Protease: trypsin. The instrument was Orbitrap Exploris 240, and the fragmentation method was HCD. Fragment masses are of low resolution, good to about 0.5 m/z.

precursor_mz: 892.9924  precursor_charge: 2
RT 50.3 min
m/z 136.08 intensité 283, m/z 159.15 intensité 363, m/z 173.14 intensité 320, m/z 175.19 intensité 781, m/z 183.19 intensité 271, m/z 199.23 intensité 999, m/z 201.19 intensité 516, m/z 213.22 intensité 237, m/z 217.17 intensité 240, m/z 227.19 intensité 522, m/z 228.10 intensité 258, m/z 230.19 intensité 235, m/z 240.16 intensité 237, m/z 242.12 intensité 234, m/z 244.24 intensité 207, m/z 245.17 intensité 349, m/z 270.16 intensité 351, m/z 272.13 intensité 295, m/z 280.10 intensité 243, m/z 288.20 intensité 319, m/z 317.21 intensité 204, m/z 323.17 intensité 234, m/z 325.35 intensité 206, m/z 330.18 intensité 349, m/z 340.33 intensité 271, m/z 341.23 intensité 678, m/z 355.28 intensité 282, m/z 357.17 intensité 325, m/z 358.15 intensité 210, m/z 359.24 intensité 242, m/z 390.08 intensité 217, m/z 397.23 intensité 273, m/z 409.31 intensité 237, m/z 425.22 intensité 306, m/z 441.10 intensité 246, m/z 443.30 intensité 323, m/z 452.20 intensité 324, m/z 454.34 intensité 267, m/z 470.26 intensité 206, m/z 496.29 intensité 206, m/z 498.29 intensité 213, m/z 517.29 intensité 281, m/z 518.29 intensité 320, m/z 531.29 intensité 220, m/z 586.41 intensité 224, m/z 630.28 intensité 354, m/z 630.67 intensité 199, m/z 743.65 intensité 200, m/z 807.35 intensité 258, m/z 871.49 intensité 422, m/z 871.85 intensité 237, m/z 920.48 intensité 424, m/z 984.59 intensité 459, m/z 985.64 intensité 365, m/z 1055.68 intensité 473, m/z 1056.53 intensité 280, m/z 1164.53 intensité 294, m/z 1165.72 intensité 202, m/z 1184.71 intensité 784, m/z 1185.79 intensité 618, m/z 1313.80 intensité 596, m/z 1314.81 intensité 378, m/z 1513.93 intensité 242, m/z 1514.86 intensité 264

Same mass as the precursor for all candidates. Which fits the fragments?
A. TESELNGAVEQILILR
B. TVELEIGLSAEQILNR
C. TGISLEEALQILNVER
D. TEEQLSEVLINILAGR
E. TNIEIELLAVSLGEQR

C, namely TGISLEEALQILNVER. Matches among the b and y ions: 2 for A, 4 for B, 13 for C, 2 for D and 1 for E.

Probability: 99%
Ion assignments: 175.19 (y1) | 517.29 (y4) | 630.28 (y5) | 743.65 (y6) | 871.49 (y7) | 984.59 (y8) | 1055.68 (y9) | 1184.71 (y10) | 1313.80 (y11) | 1513.93 (y13) | 159.15 (b2) | 272.13 (b3) | 359.24 (b4) | 341.23 (b4-H2O) | 454.34 (b5-H2O) | 244.24 (a3) | 985.64 (y8 isotope) | 1056.53 (y9 isotope) | 1185.79 (y10 isotope) | 1314.81 (y11 isotope) | 1514.86 (y13 isotope)